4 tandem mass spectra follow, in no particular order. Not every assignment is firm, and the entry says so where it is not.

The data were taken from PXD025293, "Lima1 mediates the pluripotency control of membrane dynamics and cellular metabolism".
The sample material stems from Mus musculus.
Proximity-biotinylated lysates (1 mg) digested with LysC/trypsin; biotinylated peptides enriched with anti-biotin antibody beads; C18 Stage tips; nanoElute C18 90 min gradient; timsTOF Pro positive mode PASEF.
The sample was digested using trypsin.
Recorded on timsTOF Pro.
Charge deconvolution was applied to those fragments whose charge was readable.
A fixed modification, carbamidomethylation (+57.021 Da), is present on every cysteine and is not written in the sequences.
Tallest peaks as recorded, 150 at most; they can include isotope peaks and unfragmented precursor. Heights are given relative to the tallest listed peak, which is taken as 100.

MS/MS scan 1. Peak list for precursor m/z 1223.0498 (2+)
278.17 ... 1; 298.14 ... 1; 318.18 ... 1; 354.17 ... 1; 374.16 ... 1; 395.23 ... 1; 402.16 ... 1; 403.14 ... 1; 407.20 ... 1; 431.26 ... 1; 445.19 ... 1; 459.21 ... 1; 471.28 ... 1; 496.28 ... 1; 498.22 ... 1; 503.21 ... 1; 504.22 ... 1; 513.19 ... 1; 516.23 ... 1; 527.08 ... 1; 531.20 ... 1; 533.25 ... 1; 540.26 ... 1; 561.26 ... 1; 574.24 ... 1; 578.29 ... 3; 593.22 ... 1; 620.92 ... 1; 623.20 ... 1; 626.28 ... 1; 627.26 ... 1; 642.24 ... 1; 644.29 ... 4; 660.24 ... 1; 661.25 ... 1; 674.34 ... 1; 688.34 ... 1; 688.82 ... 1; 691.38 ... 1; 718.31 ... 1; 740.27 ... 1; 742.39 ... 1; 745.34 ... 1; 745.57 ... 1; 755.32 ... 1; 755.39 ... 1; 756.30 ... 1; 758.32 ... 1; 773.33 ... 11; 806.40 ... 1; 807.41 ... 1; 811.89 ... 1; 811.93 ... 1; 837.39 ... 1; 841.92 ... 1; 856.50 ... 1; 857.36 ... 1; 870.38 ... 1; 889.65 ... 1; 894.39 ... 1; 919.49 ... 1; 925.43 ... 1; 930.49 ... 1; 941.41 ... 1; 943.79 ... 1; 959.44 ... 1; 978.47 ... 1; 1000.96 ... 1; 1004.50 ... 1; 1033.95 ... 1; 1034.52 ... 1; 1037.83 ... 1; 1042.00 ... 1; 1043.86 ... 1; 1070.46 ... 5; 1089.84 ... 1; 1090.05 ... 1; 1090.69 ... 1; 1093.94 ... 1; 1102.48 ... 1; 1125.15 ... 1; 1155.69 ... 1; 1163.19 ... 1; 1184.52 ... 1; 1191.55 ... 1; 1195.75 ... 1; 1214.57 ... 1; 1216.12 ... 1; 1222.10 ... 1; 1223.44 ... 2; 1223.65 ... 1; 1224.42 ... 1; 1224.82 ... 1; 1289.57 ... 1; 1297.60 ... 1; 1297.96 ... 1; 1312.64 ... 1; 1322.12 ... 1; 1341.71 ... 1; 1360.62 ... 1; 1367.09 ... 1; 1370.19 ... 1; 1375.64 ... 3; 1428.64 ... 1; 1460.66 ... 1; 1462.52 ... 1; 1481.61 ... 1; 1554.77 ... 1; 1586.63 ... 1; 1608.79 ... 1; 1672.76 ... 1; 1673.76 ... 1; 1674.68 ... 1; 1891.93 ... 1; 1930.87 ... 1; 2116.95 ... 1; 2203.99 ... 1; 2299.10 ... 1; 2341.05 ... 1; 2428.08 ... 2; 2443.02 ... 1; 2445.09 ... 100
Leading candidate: IESDAQEPAEPEDDLDIM[+15.9949]LGNK
Chance of being right: 60%
Fragment ions: 431.26 -> y4; 578.29 -> y5; 691.38 -> y6; 806.40 -> y7; 919.49 -> y8; 1034.52 -> y9; 1375.64 -> y12; 1672.76 -> y15; 1000.96 -> y18^2; 445.19 -> b4; 516.23 -> b5; 644.29 -> b6; 773.33 -> b7; 870.38 -> b8; 941.41 -> b9; 1070.46 -> b10; 498.22 -> b5-H2O; 626.28 -> b6-H2O; 627.26 -> b6-NH3; 755.32 -> b7-H2O; 756.30 -> b7-NH3; 2445.09 -> p; 298.14 -> EPA internal; 402.16 -> SDAQ internal; 403.14 -> ESDA internal; 1673.76 -> y15 M+1

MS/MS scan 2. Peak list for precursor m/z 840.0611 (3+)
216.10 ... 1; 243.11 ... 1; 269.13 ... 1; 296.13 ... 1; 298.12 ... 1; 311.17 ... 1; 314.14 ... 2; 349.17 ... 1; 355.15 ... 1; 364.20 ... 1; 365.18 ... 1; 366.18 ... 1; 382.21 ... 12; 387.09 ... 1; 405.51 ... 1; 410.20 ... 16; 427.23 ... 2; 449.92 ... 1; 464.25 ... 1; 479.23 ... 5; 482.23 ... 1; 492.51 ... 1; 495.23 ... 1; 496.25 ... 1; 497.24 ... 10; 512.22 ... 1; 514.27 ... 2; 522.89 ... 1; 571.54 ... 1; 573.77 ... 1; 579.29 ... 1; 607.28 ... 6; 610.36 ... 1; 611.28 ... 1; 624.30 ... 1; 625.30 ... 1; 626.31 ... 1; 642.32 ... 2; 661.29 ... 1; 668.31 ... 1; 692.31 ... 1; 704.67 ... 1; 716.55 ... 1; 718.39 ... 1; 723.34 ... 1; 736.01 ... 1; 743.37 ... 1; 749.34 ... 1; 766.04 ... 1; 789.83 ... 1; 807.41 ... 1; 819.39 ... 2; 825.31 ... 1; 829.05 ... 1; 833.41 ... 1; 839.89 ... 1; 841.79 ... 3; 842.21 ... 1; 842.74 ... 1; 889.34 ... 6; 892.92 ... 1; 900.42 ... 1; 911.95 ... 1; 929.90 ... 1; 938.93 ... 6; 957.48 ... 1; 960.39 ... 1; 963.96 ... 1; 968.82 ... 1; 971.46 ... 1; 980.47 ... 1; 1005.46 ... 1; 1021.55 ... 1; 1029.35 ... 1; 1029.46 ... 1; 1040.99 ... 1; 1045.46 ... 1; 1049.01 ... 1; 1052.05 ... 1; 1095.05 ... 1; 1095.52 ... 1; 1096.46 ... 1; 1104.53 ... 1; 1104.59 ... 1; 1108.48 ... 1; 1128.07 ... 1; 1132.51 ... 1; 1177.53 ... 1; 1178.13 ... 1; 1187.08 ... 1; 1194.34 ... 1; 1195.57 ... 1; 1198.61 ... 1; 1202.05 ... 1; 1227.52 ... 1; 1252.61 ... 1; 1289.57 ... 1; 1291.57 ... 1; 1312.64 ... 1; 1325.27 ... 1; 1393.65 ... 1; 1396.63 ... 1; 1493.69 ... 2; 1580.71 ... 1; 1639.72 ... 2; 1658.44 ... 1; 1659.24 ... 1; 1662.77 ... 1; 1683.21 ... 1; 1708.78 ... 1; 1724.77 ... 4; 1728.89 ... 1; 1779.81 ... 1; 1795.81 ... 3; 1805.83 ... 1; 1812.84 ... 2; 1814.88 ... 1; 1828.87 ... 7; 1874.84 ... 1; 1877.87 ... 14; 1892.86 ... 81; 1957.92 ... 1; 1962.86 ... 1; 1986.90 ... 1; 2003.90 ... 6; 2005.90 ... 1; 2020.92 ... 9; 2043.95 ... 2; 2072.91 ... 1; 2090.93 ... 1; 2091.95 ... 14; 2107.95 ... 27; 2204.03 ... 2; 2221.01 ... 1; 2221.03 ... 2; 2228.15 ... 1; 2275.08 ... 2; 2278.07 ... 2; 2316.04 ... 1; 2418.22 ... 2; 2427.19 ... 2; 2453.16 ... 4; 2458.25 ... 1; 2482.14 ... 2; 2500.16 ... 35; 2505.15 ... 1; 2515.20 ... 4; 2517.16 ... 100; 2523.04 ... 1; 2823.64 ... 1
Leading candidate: QNAISQPASGSTFSHHSM[+15.9949]VSMLGK
Chance of being right: 50%
Not ruled out: QNAISQPASGSTFSHHSMVSM[+15.9949]LGK, 40%
Too few site-determining ions to place the modification firmly.
Fragment ions, assuming the first: 1708.78 -> y16; 1779.81 -> y17; 938.93 -> y18^2; 2091.95 -> y20; 1195.57 -> y23^2; 243.11 -> b2; 314.14 -> b3; 427.23 -> b4; 514.27 -> b5; 642.32 -> b6; 1312.64 -> y12-CH4SO; 1986.90 -> y19-H2O; 296.13 -> b3-H2O; 410.20 -> b4-NH3; 496.25 -> b5-H2O; 497.24 -> b5-NH3; 624.30 -> b6-H2O; 625.30 -> b6-NH3; 1177.53 -> b23-H2O^2

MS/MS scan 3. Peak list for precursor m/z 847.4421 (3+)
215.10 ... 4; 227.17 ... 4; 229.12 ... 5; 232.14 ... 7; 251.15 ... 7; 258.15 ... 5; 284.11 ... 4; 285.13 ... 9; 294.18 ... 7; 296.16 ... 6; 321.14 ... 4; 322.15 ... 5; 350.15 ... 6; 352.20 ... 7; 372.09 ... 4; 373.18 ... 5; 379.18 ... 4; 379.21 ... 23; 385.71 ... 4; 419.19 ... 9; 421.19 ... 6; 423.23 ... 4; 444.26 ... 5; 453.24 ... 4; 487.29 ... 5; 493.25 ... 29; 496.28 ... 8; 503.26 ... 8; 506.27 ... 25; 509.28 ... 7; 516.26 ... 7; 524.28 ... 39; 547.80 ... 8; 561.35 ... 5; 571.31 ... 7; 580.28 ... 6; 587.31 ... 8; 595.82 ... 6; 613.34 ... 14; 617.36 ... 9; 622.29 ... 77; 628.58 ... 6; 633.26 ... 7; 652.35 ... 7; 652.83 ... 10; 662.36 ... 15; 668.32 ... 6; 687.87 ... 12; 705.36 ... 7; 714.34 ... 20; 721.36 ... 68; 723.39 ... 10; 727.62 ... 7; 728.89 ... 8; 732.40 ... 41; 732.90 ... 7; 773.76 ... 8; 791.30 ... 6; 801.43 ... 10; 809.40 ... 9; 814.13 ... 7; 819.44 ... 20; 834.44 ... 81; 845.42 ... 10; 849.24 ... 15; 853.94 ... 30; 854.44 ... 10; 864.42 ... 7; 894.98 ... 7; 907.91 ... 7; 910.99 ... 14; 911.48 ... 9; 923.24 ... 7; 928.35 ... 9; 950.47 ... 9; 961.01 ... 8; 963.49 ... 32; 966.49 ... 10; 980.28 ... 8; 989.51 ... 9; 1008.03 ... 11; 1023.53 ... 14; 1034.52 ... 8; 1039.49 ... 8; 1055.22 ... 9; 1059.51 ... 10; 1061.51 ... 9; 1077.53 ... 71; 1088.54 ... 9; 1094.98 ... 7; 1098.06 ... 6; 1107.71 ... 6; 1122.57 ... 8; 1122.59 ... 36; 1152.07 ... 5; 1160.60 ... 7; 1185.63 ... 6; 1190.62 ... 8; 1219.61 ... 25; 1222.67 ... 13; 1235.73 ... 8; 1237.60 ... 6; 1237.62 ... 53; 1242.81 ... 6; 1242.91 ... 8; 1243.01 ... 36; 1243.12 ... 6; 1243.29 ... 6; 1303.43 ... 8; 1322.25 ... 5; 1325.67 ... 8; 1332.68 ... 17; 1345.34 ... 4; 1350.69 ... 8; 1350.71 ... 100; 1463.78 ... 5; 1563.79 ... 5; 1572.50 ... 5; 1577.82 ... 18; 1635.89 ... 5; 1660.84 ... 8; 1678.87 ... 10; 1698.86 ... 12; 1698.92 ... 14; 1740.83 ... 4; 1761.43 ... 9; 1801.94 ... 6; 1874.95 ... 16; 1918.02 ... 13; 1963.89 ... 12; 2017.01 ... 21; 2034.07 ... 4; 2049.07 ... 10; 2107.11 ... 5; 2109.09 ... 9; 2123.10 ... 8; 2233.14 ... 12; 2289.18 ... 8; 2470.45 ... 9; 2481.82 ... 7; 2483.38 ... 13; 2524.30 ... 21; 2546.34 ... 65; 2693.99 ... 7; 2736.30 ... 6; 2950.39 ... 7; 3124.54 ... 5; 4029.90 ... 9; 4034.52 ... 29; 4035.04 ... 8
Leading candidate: LHTATPPTFGVDLINELVENFGR
Chance of being right: 99%
Modified residues: none | Share of listed intensity explained: 51%
Fragment ions: 232.14 -> y2; 379.21 -> y3; 493.25 -> y4; 622.29 -> y5; 721.36 -> y6; 834.44 -> y7; 963.49 -> y8; 1077.53 -> y9; 1190.62 -> y10; 652.35 -> y11^2; 2017.01 -> y18; 251.15 -> b2; 352.20 -> b3; 423.23 -> b4; 524.28 -> b5; 819.44 -> b8; 966.49 -> b9; 1023.53 -> b10; 1122.59 -> b11; 1237.62 -> b12; 1350.71 -> b13; 1463.78 -> b14; 732.40 -> b14^2; 1577.82 -> b15; 853.94 -> b16^2; 1059.51 -> y9-H2O; 587.31 -> y10-NH3^2; 506.27 -> b5-H2O; 801.43 -> b8-H2O; 503.26 -> b10-H2O^2; 1219.61 -> b12-H2O; 1332.68 -> b13-H2O; 723.39 -> b14-H2O^2; 845.42 -> b16-NH3^2; 1801.94 -> b17-H2O; 496.28 -> a5; 215.10 -> VD internal; 229.12 -> DL internal; 296.16 -> TPP internal; 419.19 -> FGVD internal; 732.90 -> b14^2 M+1; 854.44 -> b16^2 M+1

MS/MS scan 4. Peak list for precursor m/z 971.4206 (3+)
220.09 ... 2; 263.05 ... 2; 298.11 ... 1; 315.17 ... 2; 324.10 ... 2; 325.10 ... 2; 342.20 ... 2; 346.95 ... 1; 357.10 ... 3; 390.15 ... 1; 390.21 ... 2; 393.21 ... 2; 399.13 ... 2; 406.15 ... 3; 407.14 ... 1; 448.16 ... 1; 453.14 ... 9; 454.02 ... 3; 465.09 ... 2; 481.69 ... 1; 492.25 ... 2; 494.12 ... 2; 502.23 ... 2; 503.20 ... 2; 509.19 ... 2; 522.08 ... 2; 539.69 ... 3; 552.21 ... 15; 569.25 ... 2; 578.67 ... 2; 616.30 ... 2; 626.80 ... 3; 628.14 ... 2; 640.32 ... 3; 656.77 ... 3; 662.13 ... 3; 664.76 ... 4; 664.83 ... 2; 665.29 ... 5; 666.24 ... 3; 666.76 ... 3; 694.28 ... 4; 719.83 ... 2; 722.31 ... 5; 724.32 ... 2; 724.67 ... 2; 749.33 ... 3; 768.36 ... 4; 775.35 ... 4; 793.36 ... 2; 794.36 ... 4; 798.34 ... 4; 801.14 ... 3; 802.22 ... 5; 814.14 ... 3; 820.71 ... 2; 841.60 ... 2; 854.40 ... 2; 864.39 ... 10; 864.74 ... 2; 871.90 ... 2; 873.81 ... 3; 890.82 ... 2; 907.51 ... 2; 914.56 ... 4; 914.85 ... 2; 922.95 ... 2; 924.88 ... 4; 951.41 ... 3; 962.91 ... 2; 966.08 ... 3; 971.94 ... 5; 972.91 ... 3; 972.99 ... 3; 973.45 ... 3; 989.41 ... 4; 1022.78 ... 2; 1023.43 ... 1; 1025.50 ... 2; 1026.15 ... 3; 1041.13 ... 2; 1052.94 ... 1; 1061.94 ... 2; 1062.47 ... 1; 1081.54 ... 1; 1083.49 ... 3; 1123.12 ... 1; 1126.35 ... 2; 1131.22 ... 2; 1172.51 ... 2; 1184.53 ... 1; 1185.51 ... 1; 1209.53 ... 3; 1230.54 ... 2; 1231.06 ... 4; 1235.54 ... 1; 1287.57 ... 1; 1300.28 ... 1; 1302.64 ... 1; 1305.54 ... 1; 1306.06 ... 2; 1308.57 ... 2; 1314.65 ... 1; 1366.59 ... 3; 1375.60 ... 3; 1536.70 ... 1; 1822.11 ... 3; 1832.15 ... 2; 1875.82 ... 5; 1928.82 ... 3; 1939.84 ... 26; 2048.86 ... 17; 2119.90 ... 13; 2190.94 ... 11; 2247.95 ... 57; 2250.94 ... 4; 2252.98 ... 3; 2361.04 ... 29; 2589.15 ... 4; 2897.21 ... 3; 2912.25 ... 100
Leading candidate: YCEVLGAAATTDYNNNHEGREEDQR
Chance of being right: 90%
Modified residues: only the fixed ones | Share of listed intensity explained: 54%
Fragment ions: 749.33 -> y12^2; 989.41 -> y16^2; 2048.86 -> y17; 2119.90 -> y18; 2190.94 -> y19; 2247.95 -> y20; 2361.04 -> y21; 820.71 -> y22^3; 2589.15 -> y23; 324.10 -> b2; 453.14 -> b3; 552.21 -> b4; 665.29 -> b5; 722.31 -> b6; 793.36 -> b7; 864.39 -> b8; 1305.54 -> b23^2; 569.25 -> y9-H2O^2; 1172.51 -> y21-NH3^2; 775.35 -> b7-H2O; 2912.25 -> p; 342.20 -> EVL internal; 502.23 -> CEVL internal; 1306.06 -> b23^2 M+1